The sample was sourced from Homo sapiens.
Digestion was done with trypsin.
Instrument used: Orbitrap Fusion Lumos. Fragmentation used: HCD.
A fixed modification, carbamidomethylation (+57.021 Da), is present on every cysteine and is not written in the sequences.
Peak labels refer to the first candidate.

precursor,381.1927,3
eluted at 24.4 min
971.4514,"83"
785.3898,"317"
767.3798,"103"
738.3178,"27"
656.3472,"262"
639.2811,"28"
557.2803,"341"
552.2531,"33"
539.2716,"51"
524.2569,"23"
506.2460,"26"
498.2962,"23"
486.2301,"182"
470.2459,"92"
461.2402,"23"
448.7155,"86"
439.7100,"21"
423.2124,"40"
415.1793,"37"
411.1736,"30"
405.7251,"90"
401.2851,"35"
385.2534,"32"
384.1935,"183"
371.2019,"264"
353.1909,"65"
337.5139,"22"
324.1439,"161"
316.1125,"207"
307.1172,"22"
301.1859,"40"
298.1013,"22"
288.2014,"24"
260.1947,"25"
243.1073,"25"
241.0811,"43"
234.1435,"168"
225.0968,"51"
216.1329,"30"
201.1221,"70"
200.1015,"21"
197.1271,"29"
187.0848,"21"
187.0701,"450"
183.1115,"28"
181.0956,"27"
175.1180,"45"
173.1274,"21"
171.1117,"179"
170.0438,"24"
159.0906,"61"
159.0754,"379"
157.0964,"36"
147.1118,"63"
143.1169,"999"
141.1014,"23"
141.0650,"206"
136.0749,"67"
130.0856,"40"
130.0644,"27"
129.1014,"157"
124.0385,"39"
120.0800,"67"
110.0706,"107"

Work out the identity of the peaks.
147.1118 [y1] | 234.1435 [y2] | 371.2019 [y3] | 557.2803 [y4] | 656.3472 [y5] | 785.3898 [y6] | 971.4514 [y8] | 486.2301 [y8^2] | 171.1117 [b2] | 129.1014 [y1-H2O] | 130.0856 [y1-NH3] | 216.1329 [y2-H2O] | 353.1909 [y3-H2O] | 539.2716 [y4-H2O] | 767.3798 [y6-H2O] | 384.1935 [y6-H2O^2] | 448.7155 [y7-H2O^2] | 143.1169 [a2] | 157.0964 [int. VG] | 159.0754 [int. GE-CO] | 187.0701 [int. GE] | 225.0968 [int. HS] | 298.1013 [int. GEE-H2O] | 316.1125 [int. GEE] | 324.1439 [int. WH] | 411.1736 [int. WHS] | 415.1793 [int. VGEE] | 423.2124 [int. VWH] | 552.2531 [int. EVWH] | 110.0706 [immonium H] | 159.0906 [immonium W]

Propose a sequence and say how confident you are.
AVGEEVWHSK, near certain, 99%

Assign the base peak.
Ion: a2. m/z: 143.1169. Corresponds to the first 2 residues (AV), charge 1+, minus CO.

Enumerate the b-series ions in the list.
b2.

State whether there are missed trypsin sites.
There are none.

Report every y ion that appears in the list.
y1, y2, y3, y4, y5, y6 and y8.